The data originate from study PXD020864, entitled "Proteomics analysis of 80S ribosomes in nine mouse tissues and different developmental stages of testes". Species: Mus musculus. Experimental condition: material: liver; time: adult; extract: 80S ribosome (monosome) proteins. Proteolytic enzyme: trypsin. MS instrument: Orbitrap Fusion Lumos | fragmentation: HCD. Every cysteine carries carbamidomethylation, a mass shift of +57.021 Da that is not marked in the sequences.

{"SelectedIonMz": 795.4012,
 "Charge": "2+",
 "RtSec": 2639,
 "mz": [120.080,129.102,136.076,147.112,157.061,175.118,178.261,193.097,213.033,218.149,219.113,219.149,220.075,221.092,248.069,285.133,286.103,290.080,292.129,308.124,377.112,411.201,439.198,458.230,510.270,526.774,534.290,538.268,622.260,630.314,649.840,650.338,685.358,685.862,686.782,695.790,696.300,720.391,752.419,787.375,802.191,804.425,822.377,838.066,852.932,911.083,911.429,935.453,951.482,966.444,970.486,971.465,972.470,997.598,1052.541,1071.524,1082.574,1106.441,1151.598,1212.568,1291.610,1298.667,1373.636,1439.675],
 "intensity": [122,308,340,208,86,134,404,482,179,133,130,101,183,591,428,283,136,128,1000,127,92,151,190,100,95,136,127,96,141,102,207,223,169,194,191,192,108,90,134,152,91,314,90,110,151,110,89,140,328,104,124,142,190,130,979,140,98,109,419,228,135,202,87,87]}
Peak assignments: 147.11: y1 | 218.15: y2 | 804.43: y7 | 951.48: y8 | 1052.54: y9 | 526.77: y9^2+ | 1151.60: y10 | 1298.67: y11 | 649.84: y11^2+ | 685.36: y12^2+ | 221.09: b2 | 292.13: b3 | 439.20: b4 | 538.27: b5 | 129.10: y1-H2O | 458.23: y4-NH3 | 193.10: a2 | 411.20: a4 | 510.27: a5 | 219.11: internal AF | 120.08: immonium F | 136.08: immonium Y | 650.34: y11^2+ M+1 | 685.86: y12^2+ M+1
Call: GYAFVTFSNKQEAK
Est. probability: 99%
PTMs: none | Chemical formula: C73H108N18O22 | Calculated monoisotopic mass: 1588.7886 Da | Share of listed intensity explained: 55% | From protein: APOBEC1 complementation factor (A1cf, Q5YD48) | Location: 97-110 | Protein's organism: Mus musculus | Precursor neutral mass: 1588.788 Da | Stretches of unproven order: G1-Y2, S8-E12